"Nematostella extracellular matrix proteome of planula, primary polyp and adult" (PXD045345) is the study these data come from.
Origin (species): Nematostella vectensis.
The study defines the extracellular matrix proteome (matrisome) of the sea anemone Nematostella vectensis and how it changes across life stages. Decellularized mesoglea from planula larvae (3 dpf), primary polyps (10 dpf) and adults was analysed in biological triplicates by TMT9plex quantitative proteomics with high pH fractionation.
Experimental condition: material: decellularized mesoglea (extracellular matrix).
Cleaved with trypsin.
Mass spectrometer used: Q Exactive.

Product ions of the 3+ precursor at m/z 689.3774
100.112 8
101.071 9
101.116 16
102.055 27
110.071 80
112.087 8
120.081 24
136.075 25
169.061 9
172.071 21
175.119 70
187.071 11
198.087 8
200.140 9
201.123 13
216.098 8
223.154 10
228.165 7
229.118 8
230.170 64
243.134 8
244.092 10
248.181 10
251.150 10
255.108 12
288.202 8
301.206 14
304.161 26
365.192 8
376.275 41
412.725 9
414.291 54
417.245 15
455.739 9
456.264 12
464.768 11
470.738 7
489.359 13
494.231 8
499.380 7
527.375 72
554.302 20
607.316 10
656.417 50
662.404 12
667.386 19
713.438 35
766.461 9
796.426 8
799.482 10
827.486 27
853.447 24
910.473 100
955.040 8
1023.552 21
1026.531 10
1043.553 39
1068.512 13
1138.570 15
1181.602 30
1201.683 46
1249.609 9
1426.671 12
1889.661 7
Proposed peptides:
- (+229.16)-ALIEGNTDIGGELHIER (prob. 99%)
Formula: C86[13C]4H149N24[15N]O30
Calculated mass: 2065.1007 Da
Error: +4.7 ppm
Explained intensity: 69%
Cleavages seen: 15 of 16
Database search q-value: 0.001
Taxon: Nematostella vectensis
Neutral mass: 2065.110 Da
Identified fragments:
- 102.06: immonium E
- 110.07: immonium H
- 112.09: immonium R-NH3
- 169.06: internal EG-H2O
- 172.07: internal GN
- 175.12: y1+
- 187.07: internal EG
- 198.09: internal NT-H2O
- 201.12: internal DI-CO
- 216.10: internal NT
- 223.15: internal LH-CO
- 229.12: internal DI
- 230.17: intact tag
- 243.13: internal IE
- 244.09: internal GGE
- 251.15: internal LH
- 301.21: b1+
- 304.16: y2+
- 414.29: b2+
- 417.25: y3+
- 455.74: y8++
- 499.38: a3+
- 527.38: b3+
- 554.30: y4+
- 656.42: b4+
- 667.39: y5+
- 713.44: b5+
- 796.43: y6+
- 799.48: a6+
- 827.49: b6+
- 853.45: y7+
- 910.47: y8+
- 1023.55: y9+
- 1026.53: b8-NH3+
- 1043.55: b8+